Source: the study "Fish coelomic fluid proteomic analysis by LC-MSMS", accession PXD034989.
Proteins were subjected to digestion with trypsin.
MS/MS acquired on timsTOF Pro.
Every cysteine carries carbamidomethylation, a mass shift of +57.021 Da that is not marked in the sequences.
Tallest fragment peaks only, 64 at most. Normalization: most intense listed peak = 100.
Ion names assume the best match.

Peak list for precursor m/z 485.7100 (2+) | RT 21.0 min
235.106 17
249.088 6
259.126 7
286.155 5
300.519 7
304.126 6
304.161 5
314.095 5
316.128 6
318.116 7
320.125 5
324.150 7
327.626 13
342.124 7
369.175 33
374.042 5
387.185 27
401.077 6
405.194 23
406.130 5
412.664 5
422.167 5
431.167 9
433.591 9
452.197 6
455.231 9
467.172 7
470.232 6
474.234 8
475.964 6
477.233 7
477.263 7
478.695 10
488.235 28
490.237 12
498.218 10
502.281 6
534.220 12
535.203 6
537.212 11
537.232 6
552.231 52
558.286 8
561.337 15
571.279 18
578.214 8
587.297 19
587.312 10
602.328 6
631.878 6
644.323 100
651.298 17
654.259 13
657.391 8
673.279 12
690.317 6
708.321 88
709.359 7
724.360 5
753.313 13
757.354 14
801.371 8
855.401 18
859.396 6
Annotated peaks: 405.19 = y3+, 552.23 = y4+, 651.30 = y5+, 708.32 = y6+, 855.40 = y7+, 320.13 = b3+, 259.13 = y2-NH3+, 387.19 = y3-H2O+, 488.24 = y4-CH4SO+, 534.22 = y4-H2O+, 535.20 = y4-NH3+, 587.30 = y5-CH4SO+, 644.32 = y6-CH4SO+, 690.32 = y6-H2O+, 235.11 = a2+
Likeliest peptide: DFGVM(ox)EEK
Assignment confidence: high
Modified residues: oxidation on M5
Calculated mass: 969.4113 Da
Explained intensity: 50%
Bonds covered: 5 of 7
Precursor neutral mass: 969.405 Da